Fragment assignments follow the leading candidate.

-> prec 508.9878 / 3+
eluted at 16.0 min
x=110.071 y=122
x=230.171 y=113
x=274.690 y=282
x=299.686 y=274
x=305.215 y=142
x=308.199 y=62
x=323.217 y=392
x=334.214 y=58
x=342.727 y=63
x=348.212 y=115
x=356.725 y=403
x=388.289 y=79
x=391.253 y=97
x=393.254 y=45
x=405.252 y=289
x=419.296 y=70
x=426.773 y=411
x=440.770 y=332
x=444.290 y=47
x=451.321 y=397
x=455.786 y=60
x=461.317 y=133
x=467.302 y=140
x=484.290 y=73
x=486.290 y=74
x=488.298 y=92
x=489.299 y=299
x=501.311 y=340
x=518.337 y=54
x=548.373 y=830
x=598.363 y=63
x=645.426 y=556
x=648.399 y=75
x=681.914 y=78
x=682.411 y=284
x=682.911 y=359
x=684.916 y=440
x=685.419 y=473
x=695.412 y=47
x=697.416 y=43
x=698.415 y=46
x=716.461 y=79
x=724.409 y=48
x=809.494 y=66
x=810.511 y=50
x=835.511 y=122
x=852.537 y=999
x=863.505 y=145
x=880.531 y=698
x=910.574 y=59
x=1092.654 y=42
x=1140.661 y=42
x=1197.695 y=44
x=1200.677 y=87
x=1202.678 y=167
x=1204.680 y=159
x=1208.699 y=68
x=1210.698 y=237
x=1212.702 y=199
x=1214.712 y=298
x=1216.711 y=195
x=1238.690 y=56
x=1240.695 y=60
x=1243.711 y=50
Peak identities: 274.69 = y2^2; 299.69 = b3-17^2; 305.22 = cleaved tag; 308.20 = b3^2; 323.22 = y3^2; 348.21 = b4-17^2; 356.73 = b4^2; 405.25 = b5^2; 440.77 = b6^2; 451.32 = y1; 455.79 = y6^2; 461.32 = b1; 489.30 = b7^2; 501.31 = b2-17; 518.34 = b2; 548.37 = y2; 598.36 = b3-17; 645.43 = y3; 695.41 = b4-17; 716.46 = y4; 809.49 = b5; 852.54 = a6; 863.51 = b6-17; 880.53 = b6; 910.57 = y6
Rank 1: [TMTpro]-RGPPPAPPK[TMTpro] [very high, 99%]
Mods: a TMTpro tag on the N-terminus and a TMTpro tag on K9 | Formula: C58[13C]14H119N15[15N]4O16 | Calculated mass: 1523.9433 Da | Mass error: -1.2 ppm | Explained intensity: 58% | Cleavages seen: 8 of 8 | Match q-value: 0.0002 | From protein: Ras-associated and pleckstrin homology domains-containing protein 1 (RAPH1, Q70E73) | Taxon: Homo sapiens | Observed mass: 1523.942 Da

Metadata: The sample is from Homo sapiens. Sample conditions: material: cells. Cleavage enzyme: trypsin. Peptides were fragmented with HCD.